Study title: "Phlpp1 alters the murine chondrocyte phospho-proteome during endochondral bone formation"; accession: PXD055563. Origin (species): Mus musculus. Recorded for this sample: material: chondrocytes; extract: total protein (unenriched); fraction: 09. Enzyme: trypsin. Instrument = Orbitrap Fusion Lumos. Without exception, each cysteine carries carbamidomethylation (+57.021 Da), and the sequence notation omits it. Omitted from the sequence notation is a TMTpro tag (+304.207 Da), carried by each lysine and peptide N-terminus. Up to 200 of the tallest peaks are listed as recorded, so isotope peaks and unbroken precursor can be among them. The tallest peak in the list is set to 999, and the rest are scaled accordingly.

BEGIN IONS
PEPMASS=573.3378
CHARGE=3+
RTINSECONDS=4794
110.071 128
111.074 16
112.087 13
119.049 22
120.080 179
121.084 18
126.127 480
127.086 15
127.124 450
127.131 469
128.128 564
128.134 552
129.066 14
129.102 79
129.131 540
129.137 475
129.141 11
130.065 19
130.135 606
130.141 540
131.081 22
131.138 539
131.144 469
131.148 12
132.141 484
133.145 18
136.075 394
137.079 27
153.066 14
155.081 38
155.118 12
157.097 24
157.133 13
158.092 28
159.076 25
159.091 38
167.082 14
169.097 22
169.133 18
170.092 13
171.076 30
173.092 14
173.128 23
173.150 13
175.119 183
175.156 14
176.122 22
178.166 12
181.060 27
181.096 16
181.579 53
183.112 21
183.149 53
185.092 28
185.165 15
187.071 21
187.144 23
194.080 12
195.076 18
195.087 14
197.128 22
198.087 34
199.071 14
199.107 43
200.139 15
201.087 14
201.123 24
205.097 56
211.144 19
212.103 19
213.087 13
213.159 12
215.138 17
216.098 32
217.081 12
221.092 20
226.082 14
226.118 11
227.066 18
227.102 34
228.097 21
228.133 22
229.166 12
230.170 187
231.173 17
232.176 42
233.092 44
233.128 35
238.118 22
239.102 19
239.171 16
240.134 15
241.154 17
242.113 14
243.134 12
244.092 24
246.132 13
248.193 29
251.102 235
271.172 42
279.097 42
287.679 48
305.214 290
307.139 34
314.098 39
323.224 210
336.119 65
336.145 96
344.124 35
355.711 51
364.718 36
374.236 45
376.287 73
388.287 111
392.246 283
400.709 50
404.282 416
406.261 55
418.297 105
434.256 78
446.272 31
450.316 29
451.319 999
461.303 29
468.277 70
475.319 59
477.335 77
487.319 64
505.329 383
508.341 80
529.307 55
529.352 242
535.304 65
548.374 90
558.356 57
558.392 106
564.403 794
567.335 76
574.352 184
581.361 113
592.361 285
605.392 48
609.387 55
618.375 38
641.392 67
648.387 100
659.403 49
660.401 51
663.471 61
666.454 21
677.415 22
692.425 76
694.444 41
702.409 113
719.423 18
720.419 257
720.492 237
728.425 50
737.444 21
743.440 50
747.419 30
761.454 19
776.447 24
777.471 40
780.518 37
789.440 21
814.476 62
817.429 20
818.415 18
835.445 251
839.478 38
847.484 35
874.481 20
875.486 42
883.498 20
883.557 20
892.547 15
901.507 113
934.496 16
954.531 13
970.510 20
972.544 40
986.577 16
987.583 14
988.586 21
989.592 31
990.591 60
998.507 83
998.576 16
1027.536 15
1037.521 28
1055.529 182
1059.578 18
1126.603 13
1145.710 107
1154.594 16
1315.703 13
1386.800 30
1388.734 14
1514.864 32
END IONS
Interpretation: SLSQN[+0.9840]YGVLK
Chance of being right: 99%
PTMs: deamidation on N5 | Molecular formula: C65[13C]14H130N14[15N]4O23 | Share of listed intensity explained: 65% | Bonds covered: 9 of 9 | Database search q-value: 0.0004 | Measured neutral mass: 1716.992 Da | Order taken from the database: none
Annotated peaks:
reporter ion	126.127
reporter ion	127.124
reporter ion	127.131
reporter ion	128.128
reporter ion	128.134
internal GV-CO	129.102
reporter ion	129.131
reporter ion	129.137
reporter ion	129.141
reporter ion	130.135
reporter ion	130.141
reporter ion	131.138
reporter ion	131.144
reporter ion	131.148
reporter ion	132.141
reporter ion	133.145
imm Y	136.075
imm Y M+1	137.079
internal GV	157.097
internal LS-CO	173.128
internal LS-H2O	183.112
internal VL-CO	185.165
internal SQ-H2O	198.087
internal LS	201.123
internal VL	213.159
internal SQ	216.098
internal YG	221.092
internal QN[+0.9840]	244.092
internal N[+0.9840]Y-CO	251.102
internal N[+0.9840]Y	279.097
cleaved tag	305.214
internal N[+0.9840]YG	336.119
b1	392.246
y1	451.319
a2	477.335
b2-H2O	487.319
b2	505.329
y2	564.403
precursor-H2O^3+	567.335
b3	592.361
y3	663.471
a4	692.425
b4-H2O	702.409
b4	720.419
y4	720.492
b5-H2O	817.429
b5-NH3	818.415
b5	835.445
y5	883.557
a6	970.510
b6	998.507
y6	998.576
a7	1027.536
b7-H2O	1037.521
b7	1055.529
a8	1126.603
b8	1154.594